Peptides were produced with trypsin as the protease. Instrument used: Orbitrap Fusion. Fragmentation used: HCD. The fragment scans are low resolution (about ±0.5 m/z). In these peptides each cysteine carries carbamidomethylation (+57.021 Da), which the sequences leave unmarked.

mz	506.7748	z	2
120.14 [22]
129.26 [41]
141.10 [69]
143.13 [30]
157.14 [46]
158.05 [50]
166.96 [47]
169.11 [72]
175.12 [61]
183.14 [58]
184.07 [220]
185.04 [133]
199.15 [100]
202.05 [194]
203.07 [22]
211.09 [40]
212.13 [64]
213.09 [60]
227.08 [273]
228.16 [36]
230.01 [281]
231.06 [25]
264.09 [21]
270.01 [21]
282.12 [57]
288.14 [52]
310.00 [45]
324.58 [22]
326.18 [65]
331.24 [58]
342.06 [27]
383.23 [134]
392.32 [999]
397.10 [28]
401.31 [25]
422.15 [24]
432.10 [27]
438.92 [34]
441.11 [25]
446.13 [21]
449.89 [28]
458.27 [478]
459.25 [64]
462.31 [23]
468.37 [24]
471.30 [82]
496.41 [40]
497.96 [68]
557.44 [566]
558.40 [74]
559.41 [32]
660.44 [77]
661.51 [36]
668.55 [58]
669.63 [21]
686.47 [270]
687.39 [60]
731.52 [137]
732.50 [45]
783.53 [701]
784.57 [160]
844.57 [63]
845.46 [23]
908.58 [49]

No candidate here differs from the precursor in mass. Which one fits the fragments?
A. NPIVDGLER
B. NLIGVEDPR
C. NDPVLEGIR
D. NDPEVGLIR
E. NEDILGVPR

Result: D, NDPEVGLIR.

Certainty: 0.99
Peaks accounted for: 157.14: y1-H2O, 175.12: y1, 202.05: a2, 212.13: b2-H2O, 230.01: b2, 288.14: y2, 383.23: y3-H2O or y7-H2O++, 392.32: y7++, 401.31: y3, 458.27: y4, 459.25: y4 isotope, 557.44: y5, 558.40: y5 isotope, 686.47: y6, 687.39: y6 isotope, 783.53: y7, 784.57: y7 isotope